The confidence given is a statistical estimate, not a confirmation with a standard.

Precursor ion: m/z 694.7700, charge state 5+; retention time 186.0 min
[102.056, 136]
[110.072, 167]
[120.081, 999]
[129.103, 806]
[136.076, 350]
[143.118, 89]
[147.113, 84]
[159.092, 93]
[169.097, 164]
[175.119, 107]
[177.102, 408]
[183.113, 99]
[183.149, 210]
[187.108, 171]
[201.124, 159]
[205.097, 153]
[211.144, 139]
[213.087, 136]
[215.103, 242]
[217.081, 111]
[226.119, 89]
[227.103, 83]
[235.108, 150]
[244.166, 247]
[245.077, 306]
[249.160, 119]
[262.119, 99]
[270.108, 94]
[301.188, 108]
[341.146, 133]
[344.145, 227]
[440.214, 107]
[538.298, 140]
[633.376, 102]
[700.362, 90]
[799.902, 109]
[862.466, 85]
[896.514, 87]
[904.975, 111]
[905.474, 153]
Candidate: VDEVPDGAVKPPTNKLPIFFFGTHETAFLGPK at M+1 (very likely, 85%)
Mods: none; Calculated monoisotopic mass: 3467.8129 Da; Intensity explained: 55%; Bond coverage: 8 of 31; Protein's organism: Homo sapiens; Order not fixed by the main ion series: V1-D2, V4-L16, P17-I18, F19-H24, E25-L29
Labelled peaks:
mz,ion
102.06,imm E
110.07,imm H
120.08,imm F
129.10,y1-H2O
147.11,y1
187.11,a2
215.10,b2
244.17,y2
270.11,internal PDG
301.19,y3
341.15,internal PDGA
344.15,b3
440.21,internal PDGAV
538.30,internal PPTNK
799.90,y14²⁺
862.47,y8
904.98,y16²⁺
905.47,y16²⁺ isotope

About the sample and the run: The sample material stems from Homo sapiens. The sample: material: peripheral blood mononuclear cells; treatment: inflammatory stimulation; extract: nuclear proteins; method: Q Exactive LC-MS/MS. The digestion used trypsin. Fragmentation was done with HCD.